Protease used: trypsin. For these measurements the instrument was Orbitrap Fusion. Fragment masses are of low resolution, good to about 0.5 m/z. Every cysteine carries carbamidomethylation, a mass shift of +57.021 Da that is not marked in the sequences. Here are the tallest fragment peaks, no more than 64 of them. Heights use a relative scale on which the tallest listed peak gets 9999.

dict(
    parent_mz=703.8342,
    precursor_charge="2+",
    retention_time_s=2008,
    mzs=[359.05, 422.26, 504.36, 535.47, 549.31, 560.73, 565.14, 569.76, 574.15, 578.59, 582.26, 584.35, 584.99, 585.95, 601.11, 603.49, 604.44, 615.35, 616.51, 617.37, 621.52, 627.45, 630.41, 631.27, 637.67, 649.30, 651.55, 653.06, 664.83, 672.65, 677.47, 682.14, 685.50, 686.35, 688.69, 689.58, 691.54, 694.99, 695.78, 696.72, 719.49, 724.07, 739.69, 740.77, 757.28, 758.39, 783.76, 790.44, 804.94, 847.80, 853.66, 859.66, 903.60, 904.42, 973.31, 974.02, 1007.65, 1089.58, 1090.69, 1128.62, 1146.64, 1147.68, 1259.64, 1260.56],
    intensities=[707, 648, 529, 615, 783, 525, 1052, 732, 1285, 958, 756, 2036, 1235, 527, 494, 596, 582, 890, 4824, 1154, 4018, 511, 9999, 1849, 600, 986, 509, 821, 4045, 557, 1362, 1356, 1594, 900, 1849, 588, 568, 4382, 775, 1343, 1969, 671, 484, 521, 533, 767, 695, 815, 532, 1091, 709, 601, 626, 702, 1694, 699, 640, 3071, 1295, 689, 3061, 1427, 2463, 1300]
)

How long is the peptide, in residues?
It has 13 residues.

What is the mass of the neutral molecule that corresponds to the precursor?
1405.654 Da [(m/z − 1.00728) × 2].

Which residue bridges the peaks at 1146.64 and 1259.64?
With a residue mass of 113.08, leucine or isoleucine (L/I) matches the gap of 113.00.

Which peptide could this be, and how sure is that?
SMADVLAHTYGIE (99%)

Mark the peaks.
- 582.26: y5+
- 719.49: y6+ +H
- 790.44: y7+ +A
- 903.60: y8+ +L
- 504.36: b5+
- 1089.58: b10+
- 1146.64: b11+ +G
- 1259.64: b12+ +I
- 630.41: b12++
- 1128.62: b11-H2O+
- 621.52: b12-H2O++
- 694.99: precursor-H2O++
- 1090.69: b10+ iso1
- 1147.68: b11+ iso1
- 1260.56: b12+ iso1

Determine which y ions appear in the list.
y5, y6, y7 and y8.

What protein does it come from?
Ferredoxin (B2M23_16045, A0AAC9W4B5), residues 236 to 248; it is shared, with other genes numbering 1.

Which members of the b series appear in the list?
b5, b10, b11 and b12.

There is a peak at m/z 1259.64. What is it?
Ion b12+ is the peak at m/z 1259.64: the first 12 residues (SMADVLAHTYGI), charge 1+.